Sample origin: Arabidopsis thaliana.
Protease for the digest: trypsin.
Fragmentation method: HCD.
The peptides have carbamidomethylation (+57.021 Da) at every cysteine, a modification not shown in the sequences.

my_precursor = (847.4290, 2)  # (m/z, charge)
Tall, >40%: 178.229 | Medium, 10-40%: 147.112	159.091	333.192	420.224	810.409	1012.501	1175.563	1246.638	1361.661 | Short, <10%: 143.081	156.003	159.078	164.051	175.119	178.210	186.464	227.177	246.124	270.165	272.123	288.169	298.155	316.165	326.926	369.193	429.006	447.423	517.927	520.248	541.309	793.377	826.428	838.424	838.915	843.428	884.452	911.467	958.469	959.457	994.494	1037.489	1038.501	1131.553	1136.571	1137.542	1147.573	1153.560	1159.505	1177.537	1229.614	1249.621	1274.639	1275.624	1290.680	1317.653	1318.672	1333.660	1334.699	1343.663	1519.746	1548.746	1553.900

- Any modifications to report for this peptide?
  Yes. Mods: carbamylation on the N-terminus.

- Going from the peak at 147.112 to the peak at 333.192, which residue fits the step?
  Peak-to-peak difference 186.080; matches tryptophan (W), residue mass 186.079.

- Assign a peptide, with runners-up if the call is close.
  [Carbamyl]-VELRPGDTTYVSWK (85%)

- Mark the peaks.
  b1 143.08
y1 147.11
imm(W) 159.09
b2 272.12
y2-NH3 316.17
y2 333.19
y3 420.22
b4 541.31
b7-NH3 793.38
b7 810.41
precursor-H2O²⁺ 838.42
precursor-NH3²⁺ 838.92
y7 884.45
b8 911.47
b9-H2O 994.49
b9 1012.50
y9-H2O 1038.50
a10 1147.57
y10 1153.56
b10 1175.56
a11 1246.64
b11 1274.64
b12-H2O 1343.66
b12 1361.66

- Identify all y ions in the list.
  y1, y2, y3, y7 and y10.

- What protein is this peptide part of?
  Ubinuclein-1 (UBN1, Q8RX78), residues 34 to 47 (shared; other genes: 4).